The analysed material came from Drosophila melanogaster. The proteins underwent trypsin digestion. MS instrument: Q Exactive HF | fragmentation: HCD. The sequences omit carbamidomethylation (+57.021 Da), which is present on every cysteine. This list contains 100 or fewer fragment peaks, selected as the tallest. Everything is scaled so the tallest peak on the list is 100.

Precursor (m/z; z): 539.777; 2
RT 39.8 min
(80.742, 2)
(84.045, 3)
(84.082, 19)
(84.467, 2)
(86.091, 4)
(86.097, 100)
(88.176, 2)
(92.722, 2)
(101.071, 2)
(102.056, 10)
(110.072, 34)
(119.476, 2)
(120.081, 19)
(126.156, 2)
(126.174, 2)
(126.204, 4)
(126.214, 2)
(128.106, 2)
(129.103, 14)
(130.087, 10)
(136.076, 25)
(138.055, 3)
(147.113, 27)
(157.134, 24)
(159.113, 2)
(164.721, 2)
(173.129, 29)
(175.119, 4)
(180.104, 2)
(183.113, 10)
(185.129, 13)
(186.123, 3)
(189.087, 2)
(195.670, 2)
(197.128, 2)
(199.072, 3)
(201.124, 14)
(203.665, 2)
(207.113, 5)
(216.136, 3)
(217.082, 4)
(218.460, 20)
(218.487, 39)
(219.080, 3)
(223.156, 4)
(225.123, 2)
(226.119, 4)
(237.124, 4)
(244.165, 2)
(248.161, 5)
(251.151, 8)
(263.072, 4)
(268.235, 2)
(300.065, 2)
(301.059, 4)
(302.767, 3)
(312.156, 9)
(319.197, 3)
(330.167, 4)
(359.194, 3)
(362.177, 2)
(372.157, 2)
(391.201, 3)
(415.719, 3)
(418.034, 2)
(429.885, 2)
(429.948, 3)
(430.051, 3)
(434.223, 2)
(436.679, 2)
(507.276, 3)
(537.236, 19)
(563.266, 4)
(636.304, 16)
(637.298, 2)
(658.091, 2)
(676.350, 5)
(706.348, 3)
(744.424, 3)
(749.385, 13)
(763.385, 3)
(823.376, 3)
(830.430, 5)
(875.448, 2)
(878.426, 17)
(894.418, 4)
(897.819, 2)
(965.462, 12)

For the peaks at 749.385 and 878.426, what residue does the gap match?
Gap: 129.041 | Match: glutamate (E) | Residue mass: 129.043

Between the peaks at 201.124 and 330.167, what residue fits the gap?
The match is glutamate (E): gap 129.043, residue mass 129.043.

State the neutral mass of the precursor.
First m/z − 1.00728, then × 2: 1077.539 Da.

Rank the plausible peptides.
LSELVCETK - high, 99%

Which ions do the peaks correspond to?
86.097: immonium L/I
173.129: a2
147.113: y1
84.082: immonium K-NH3
537.236: y4
878.426: y7
636.304: y5
201.124: b2
129.103: y1-H2O
749.385: y6
965.462: y8
130.087: y1-NH3
183.113: b2-H2O
102.056: immonium E
312.156: b3-H2O
248.161: y2
330.167: b3
217.082: int SE
359.194: y3-H2O
199.072: int SE-H2O
84.045: immonium E-H2O
189.087: int SE-CO

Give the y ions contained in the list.
y1, y2, y4, y5, y6, y7 and y8.

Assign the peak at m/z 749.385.
m/z 749.385 corresponds to y6, i.e. the last 6 residues (LVCETK), charge 1+.

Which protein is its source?
Cytosol aminopeptidase (S-Lap3, Q961W5), residues 79 to 87.